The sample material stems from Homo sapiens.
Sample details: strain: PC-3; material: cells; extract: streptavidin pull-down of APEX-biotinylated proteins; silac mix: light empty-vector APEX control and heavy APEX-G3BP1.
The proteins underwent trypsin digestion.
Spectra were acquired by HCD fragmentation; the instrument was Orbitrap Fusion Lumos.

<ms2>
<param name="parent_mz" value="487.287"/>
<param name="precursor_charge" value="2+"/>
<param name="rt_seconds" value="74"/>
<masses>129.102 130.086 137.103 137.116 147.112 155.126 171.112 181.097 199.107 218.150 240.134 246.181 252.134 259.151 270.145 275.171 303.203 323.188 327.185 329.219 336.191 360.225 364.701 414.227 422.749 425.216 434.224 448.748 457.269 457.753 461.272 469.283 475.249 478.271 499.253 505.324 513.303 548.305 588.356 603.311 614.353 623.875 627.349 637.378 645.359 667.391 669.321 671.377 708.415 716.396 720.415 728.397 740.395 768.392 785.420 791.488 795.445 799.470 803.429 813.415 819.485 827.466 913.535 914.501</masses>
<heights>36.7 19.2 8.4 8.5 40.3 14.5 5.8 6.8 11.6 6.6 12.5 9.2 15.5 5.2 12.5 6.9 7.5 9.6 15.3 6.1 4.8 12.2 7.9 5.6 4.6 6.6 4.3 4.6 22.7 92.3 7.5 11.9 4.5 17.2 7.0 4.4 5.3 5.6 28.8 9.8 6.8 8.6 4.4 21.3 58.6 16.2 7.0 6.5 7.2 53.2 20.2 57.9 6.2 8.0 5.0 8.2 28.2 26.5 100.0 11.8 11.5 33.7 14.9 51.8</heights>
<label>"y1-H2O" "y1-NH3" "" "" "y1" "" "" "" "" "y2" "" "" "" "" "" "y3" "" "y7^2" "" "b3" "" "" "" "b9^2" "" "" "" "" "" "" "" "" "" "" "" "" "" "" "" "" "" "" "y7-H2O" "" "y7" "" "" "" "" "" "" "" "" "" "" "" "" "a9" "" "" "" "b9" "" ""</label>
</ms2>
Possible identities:
1) KLSVDVGGAK [55%]
Precursor neutral mass: 972.559 Da